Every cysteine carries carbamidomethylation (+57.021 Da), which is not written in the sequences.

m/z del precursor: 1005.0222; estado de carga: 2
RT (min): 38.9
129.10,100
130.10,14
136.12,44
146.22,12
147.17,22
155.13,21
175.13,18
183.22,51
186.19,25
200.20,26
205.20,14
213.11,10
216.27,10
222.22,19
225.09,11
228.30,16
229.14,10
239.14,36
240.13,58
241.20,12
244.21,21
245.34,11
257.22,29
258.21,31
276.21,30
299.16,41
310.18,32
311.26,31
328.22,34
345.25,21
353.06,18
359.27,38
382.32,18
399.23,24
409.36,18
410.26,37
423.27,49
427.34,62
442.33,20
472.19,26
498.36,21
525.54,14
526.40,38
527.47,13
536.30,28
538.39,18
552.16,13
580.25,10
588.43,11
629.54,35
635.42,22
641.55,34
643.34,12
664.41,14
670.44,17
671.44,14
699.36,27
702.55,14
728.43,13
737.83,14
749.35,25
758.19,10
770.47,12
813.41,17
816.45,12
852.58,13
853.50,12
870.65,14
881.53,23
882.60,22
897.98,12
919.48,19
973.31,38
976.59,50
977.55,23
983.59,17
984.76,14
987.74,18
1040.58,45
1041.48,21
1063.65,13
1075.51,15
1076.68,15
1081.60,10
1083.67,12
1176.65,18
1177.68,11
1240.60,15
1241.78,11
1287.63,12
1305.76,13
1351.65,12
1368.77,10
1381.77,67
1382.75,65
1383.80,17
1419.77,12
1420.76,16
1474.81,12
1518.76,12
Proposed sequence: not identified
Neutral mass: 2008.030 Da

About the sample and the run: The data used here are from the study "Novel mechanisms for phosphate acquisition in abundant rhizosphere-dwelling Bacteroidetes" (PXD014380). Derived from Flavobacterium sp. 316. Sample conditions: strain: DSM2064 (UW101); treatment: phosphate replete; dose: 1.4 mM KH2PO4; medium: Minimal A medium with glucose. Digest: trypsin. Data were collected on Orbitrap Fusion ETD. Fragment m/z values are accurate only to about 0.5.